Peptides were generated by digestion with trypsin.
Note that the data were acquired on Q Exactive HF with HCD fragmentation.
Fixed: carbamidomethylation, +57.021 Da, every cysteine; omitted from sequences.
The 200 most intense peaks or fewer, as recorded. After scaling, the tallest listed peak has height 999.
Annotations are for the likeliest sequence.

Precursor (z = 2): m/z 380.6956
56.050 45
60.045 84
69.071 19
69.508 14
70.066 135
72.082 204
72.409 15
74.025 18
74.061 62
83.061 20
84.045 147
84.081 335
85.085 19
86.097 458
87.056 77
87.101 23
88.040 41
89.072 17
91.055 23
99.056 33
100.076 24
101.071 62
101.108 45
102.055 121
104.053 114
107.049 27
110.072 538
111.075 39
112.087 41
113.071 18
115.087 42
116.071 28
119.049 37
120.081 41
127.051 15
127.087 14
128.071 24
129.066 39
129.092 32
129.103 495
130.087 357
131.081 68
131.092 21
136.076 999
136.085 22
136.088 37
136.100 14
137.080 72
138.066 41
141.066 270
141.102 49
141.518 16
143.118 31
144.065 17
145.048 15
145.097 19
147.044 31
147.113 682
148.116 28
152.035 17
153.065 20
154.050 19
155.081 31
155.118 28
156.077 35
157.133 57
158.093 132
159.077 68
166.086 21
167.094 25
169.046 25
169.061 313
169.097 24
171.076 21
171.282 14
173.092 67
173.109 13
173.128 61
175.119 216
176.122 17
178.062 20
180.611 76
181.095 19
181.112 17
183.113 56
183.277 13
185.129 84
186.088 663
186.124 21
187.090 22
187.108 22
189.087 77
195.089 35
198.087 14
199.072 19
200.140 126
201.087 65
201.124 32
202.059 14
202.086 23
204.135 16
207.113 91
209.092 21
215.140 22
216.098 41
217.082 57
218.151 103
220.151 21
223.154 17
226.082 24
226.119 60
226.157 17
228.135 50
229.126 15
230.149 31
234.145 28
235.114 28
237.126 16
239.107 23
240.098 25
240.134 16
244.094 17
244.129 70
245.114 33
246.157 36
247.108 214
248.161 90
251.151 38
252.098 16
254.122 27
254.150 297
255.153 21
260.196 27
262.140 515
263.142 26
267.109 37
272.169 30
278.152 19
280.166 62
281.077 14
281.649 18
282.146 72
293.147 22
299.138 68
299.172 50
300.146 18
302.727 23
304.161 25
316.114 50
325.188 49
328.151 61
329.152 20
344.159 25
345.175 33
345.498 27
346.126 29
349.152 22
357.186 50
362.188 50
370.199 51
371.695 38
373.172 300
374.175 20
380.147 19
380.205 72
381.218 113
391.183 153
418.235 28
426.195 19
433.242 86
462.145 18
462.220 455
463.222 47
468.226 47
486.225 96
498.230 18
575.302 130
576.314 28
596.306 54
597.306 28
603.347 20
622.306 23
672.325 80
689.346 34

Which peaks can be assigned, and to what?
147.113 y1 +K
262.140 y2 +D
391.183 y3 +E
462.220 y4 +A
575.302 y5 +I
689.346 y6 +N
345.175 y6²⁺
186.088 b2 +AN
299.172 b3 +I
129.103 y1-H2O
130.087 y1-NH3
244.129 y2-H2O
245.114 y2-NH3
373.172 y3-H2O
672.325 y6-NH3
169.061 b2-NH3
282.146 b3-NH3
158.093 a2
316.114 internal AED
84.045 imm(E-H2O)
84.081 imm(K-NH3)
86.097 imm(L/I)
87.056 imm(N)
88.040 imm(D)
101.108 imm(K)
102.055 imm(E)
85.085 imm(K-NH3) iso1
87.101 imm(L/I) iso1
131.092 y1-NH3 iso1
148.116 y1 iso1
187.090 b2 iso1
263.142 y2 iso1
374.175 y3-H2O iso1
463.222 y4 iso1

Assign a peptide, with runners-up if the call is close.
ANIAEDK
Est. probability: 0.99